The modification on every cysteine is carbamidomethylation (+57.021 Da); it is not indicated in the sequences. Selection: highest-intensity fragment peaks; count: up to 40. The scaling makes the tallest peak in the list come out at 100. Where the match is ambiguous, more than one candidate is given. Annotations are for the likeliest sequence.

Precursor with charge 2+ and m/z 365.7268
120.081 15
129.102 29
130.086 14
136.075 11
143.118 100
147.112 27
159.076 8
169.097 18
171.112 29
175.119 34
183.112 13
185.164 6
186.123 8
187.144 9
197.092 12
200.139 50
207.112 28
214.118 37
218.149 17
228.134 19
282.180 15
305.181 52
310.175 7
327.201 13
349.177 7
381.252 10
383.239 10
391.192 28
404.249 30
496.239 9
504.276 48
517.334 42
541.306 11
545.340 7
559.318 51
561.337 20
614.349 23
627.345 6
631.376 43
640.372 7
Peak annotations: y3 (305.181) | y2-H2O (200.139) | y6 (631.376) | y5 (517.334) | b2 (214.118) | y4 (404.249) | y1-H2O (129.102) | y1 (147.112) | y6-NH3 (614.349) | y2 (218.149) | y1-NH3 (130.086) | b3 (327.201) | b2-NH3 (197.092) | a2 (186.123) | b3-NH3 (310.175)
Assignment: VNLVSAK - confident
PTMs: none
Explained intensity: 44%
Cleavages seen: 6 of 6
Neutral mass: 729.439 Da
Residues whose order the peaks leave open: none

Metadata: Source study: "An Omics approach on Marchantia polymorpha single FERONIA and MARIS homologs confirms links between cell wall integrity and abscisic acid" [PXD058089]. Organism: Marchantia polymorpha. The sample: run type: fraction series; material: thallus with rhizoids; pooled conditions: Tak-1, Tak-2, Mpfer-1, Mpmri-1; extract: strong cation exchange fractionation; fraction: SCX fraction 7. enzyme=trypsin. Instrument: Q Exactive Plus, HCD.